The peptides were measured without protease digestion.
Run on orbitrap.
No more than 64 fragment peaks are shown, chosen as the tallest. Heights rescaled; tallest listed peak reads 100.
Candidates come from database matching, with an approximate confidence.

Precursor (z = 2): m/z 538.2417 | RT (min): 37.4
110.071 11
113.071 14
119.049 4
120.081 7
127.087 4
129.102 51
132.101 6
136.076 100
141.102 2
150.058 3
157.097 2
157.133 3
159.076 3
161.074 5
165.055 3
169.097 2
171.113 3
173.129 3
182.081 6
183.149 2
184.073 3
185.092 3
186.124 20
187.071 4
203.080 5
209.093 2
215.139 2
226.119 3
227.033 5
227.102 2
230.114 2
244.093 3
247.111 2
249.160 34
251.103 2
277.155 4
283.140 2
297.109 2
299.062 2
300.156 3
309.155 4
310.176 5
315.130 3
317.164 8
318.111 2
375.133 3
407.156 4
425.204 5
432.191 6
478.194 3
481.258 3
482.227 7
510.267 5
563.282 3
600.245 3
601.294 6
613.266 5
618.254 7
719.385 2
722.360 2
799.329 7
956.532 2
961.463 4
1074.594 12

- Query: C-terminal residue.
  That is tyrosine (Y).

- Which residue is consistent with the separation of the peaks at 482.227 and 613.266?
  A residue mass of 131.040, that of methionine (M), matches the observed gap of 131.039.

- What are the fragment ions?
  182.081 is y1 +Y | 297.109 is y2 +D | 425.204 is y3 +K | 482.227 is y4 +G | 613.266 is y5 +M | 799.329 is y7 +GE | 277.155 is b2 +YI | 249.160 is a2 | 300.156 is int. IGE | 317.164 is int. MGK | 318.111 is int. GEM | 375.133 is int. GEMG | 432.191 is int. MGKD | 136.076 is imm Y

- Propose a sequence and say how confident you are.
  YIGEMGKDY (99%)

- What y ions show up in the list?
  y1, y2, y3, y4, y5 and y7.